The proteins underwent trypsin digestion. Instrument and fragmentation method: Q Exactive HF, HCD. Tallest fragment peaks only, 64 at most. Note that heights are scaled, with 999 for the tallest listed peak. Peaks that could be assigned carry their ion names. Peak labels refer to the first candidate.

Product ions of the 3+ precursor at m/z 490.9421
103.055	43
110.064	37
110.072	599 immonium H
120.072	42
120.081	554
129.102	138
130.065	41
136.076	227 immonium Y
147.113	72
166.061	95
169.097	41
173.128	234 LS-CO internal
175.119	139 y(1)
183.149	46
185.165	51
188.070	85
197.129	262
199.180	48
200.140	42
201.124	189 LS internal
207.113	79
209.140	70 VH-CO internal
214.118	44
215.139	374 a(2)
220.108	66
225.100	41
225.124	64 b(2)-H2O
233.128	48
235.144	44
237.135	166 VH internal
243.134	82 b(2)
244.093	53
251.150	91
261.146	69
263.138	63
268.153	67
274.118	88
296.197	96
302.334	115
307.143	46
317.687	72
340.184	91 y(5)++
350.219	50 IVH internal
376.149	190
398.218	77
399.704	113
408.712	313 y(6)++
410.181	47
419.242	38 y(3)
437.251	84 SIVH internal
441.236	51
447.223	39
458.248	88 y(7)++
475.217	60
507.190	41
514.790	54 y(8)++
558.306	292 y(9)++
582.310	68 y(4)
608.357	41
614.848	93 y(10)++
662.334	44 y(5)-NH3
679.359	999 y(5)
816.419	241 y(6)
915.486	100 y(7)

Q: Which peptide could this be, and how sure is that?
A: ELLSIVHPYMLR, confident, 99%